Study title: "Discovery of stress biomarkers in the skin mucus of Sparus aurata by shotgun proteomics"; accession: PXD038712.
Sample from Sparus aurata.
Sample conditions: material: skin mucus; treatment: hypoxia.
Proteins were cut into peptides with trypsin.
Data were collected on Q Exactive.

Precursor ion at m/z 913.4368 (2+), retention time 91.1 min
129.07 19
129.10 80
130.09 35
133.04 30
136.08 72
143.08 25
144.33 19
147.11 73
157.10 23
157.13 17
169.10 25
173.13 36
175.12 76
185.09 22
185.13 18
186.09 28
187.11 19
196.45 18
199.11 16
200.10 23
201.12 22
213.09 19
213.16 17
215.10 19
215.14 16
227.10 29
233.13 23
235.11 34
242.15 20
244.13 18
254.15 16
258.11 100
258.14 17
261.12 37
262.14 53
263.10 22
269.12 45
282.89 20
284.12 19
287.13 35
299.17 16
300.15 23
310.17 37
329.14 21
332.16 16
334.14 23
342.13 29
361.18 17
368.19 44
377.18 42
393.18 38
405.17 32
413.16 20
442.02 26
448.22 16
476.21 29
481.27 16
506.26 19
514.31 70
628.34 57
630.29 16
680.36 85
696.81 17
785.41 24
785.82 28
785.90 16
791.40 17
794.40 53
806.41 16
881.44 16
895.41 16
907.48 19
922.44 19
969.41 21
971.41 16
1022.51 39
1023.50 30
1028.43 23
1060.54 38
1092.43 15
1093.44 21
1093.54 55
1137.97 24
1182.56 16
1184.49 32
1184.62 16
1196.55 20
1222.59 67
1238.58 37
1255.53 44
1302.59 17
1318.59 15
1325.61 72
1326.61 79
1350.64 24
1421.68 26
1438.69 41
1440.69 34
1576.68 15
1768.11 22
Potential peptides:
* AADFAQEADINPSSVYK (99%)
Mods: none
Elemental formula: C80H120N20O29
Monoisotopic mass: 1824.8530 Da
Bond coverage: 12 of 16
Protein match: Zinc finger protein 462 (ZNF462, A0A671VCK2)
Protein's organism: Sparus aurata
Residues the ladder does not order: P12-V15
Fragment annotation:
129.10 y1-H2O
130.09 y1-NH3
136.08 imm Y
143.08 b2
147.11 y1
258.11 b3
300.15 internal-ADI
310.17 y2
329.14 internal-AQE
334.14 internal-ADF
377.18 a4
405.17 b4
448.22 a5
476.21 b5
680.36 y6
794.40 y7
907.48 y8
1022.51 y9
1093.54 y10
1222.59 y11
1350.64 y12
1421.68 y13